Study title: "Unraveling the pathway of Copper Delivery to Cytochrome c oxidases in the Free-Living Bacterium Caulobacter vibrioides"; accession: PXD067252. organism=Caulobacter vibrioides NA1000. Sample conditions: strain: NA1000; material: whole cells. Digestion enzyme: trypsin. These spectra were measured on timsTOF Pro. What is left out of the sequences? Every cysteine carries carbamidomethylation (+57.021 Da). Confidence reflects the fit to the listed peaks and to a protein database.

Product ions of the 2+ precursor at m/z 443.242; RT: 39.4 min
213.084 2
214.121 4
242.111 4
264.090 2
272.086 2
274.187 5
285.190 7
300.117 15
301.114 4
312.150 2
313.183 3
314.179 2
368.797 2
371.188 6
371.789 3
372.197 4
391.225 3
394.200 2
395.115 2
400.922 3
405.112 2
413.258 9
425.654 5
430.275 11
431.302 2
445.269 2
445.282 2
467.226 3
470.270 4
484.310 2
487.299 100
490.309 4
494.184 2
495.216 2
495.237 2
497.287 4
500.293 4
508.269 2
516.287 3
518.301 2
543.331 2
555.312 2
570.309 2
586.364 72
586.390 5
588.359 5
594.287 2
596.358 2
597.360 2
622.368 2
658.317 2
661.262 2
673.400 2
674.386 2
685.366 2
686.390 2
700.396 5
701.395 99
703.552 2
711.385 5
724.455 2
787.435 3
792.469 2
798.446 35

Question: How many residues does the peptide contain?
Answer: It contains 9 residues.

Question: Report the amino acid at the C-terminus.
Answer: Arginine, i.e. R.

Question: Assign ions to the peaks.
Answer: 274.187 -> y2; 430.275 -> y4; 487.299 -> y5; 586.364 -> y6; 701.395 -> y7; 798.446 -> y8; 300.117 -> b3; 413.258 -> y4-17; 470.270 -> y5-17; 495.216 -> b6-18; 594.287 -> b7-18; 213.084 -> internal PD

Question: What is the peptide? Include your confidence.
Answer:
  SPDVGGVVR 0.99

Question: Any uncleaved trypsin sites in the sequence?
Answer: No.